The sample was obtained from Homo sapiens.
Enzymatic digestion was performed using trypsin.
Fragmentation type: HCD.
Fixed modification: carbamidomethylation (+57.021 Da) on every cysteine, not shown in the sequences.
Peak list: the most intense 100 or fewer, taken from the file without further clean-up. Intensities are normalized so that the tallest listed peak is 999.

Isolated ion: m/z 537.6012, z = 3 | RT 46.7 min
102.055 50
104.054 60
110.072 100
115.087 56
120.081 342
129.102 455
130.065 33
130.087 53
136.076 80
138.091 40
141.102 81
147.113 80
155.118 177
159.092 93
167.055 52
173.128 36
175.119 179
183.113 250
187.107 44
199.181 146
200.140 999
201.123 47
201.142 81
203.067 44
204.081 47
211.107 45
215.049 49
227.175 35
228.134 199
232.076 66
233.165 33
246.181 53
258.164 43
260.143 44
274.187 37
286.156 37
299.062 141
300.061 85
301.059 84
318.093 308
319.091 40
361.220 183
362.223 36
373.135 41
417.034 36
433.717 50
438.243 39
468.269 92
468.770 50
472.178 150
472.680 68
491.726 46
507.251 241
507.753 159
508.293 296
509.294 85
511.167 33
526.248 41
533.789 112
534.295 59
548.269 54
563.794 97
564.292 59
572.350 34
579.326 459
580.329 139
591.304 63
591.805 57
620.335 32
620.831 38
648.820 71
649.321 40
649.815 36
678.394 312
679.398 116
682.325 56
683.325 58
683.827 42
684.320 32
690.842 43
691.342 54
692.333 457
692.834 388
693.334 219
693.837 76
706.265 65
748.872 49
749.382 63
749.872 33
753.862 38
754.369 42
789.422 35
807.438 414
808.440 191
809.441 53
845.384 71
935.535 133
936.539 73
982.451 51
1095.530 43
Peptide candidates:
* NLSDDMKEVAFSVR (confidence 99%)
Mods: none | Chemical formula: C68H111N19O24S | Theoretical neutral mass: 1609.7770 Da | Bond coverage: 13 of 13 | Protein match: Microtubule cross-linking factor 1 (MTCL1, Q9Y4B5) | Protein positions: 1598-1611 | Species: Homo sapiens | Precursor neutral mass: 1609.782 Da | Order not shown by the fragments: none
Assigned peaks:
mz,ion
175.119,y1 +R
274.187,y2 +V
361.220,y3 +S
508.293,y4 +F
579.326,y5 +A
678.394,y6 +V
807.438,y7 +E
935.535,y8 +K
468.269,y8++
533.789,y9++ +M
591.304,y10++ +D
648.820,y11++ +D
692.333,y12++ +S
748.872,y13++ +L
228.134,b2 +NL
789.422,y7-H2O
683.325,y12-H2O++
211.107,b2-NH3
200.140,a2
173.128,internal LS-CO
183.113,internal LS-H2O
187.107,internal SV
201.123,internal LS
203.067,internal SD
260.143,internal MK
318.093,internal SDD
102.055,Imm-E
104.054,Imm-M
120.081,Imm-F
201.142,a2 iso1
362.223,y3 iso1
468.770,y8++ iso1
509.294,y4 iso1
534.295,y9++ iso1
580.329,y5 iso1
591.805,y10++ iso1
649.321,y11++ iso1
679.398,y6 iso1
683.827,y12-H2O++ iso1
692.834,y12++ iso1
693.334,y12++ iso2
693.837,y12++ iso3
808.440,y7 iso1
809.441,y7 iso2
936.539,y8 iso1